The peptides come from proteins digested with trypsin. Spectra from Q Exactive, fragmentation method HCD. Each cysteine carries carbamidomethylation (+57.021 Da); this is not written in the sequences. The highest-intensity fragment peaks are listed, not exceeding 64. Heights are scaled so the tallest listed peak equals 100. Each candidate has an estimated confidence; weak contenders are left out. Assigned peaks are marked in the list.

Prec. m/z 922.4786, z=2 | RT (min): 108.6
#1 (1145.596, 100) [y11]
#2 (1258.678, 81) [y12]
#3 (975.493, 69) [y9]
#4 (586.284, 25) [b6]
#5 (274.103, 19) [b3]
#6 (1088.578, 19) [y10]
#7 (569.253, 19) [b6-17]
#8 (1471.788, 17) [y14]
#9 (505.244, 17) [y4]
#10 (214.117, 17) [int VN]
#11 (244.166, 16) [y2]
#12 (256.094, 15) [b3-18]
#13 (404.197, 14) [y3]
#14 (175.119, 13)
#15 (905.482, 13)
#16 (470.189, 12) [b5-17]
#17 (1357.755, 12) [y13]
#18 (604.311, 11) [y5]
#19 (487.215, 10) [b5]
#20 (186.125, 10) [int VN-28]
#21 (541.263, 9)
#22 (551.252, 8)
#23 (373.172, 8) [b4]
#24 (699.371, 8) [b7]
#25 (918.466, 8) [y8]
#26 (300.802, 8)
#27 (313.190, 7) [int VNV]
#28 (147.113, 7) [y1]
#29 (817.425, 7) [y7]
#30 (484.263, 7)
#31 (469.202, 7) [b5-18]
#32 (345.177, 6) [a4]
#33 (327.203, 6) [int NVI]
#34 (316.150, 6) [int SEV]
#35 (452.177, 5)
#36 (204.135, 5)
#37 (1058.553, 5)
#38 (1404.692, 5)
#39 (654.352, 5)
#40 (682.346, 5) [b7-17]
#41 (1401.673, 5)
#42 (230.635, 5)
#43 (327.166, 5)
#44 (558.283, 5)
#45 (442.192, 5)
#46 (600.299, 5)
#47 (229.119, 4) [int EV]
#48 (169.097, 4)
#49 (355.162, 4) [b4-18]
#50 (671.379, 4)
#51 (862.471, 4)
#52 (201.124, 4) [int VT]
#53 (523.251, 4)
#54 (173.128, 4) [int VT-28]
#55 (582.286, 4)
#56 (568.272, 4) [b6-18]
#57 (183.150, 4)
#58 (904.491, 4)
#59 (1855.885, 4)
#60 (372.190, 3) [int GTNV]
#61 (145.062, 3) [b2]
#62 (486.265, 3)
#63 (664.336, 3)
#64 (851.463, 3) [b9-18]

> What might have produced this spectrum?
GSEVNVIGIGTNVVTCPK [0.90]

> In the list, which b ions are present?
b2, b3, b4, b5, b6 and b7.

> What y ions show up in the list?
y1, y2, y3, y4, y5, y7, y8, y9, y10, y11, y12, y13 and y14.

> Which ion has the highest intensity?
m/z 1145.596 is labelled y11, which refers to the last 11 residues (GIGTNVVTCPK), charge 1+.